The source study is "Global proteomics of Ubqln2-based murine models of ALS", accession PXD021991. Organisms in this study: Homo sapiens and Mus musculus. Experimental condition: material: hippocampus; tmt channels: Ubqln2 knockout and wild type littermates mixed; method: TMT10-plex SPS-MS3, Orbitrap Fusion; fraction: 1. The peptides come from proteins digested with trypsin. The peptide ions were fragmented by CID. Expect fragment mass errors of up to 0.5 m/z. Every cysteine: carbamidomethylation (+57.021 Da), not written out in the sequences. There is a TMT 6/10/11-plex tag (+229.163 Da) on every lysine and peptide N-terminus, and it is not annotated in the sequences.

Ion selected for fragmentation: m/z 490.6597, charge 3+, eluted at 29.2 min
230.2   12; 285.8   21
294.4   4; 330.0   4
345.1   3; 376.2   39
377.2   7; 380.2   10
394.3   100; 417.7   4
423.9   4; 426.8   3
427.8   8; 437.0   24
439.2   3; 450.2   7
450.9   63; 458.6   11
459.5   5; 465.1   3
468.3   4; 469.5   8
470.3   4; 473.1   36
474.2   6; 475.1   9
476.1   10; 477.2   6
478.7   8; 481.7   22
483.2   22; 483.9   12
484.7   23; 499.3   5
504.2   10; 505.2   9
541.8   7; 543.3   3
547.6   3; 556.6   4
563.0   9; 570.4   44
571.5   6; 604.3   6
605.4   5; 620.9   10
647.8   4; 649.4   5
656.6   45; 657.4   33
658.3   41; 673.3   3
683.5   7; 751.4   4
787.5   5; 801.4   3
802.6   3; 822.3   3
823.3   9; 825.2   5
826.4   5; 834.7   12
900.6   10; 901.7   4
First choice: KAEIPPK (confidence 90%); else AKELPPK (confidence 5%)
Precursor error: -0.9 ppm | Intensity explained: 51% | Cleavages seen: 5 of 6 | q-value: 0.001 | Precursor neutral mass: 1468.957 Da | Residues the ladder does not order: K1-A2
Identified fragments for the first candidate: 376.2 -> y1, 473.1 -> y2, 570.4 -> y3, 285.8 -> y3^2, 683.5 -> y4, 658.3 -> b2, 787.5 -> b3, 394.3 -> b3^2, 900.6 -> b4, 450.9 -> b4^2, 499.3 -> b5^2, 484.7 -> p-18^3, 377.2 -> y1 M+1, 474.2 -> y2 M+1, 571.5 -> y3 M+1, 901.7 -> b4 M+1